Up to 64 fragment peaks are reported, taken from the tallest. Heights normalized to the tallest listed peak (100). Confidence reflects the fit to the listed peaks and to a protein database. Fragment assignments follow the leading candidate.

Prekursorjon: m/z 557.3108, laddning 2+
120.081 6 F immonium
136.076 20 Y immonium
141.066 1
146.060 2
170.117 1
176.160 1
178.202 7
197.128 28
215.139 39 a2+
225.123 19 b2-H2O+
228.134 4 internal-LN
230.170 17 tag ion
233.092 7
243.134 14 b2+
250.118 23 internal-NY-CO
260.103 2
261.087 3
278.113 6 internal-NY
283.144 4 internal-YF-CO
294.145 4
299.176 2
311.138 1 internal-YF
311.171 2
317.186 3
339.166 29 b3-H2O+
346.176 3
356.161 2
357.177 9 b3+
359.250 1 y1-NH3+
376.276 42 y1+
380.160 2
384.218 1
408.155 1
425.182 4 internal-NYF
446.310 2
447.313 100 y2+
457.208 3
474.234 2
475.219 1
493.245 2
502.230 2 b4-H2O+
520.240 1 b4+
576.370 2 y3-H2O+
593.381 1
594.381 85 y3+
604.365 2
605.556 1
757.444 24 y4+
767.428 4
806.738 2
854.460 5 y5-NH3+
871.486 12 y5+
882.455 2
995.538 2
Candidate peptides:
#1 ELNYFAK(tmt) 0.98
Theoretical neutral mass: 1112.6069 Da; Explained intensity: 83%; Protein match: Phosphoglycerate kinase 1 (Pgk1, P09411); Residues: 193-199; Protein's organism: Mus musculus; Precursor neutral mass: 1112.607 Da

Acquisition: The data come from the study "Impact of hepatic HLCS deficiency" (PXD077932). The origin of the sample is Mus musculus. Sample details: run type: fraction series; material: liver; genotype: Hlcs floxed; time: 24 h fasted; tmt mix: eGFP-injected control and iCre-injected Hlcs liver knockout; fraction: 15. The protease here was trypsin. For these measurements the instrument was Orbitrap Fusion Lumos and fragmentation was done by HCD.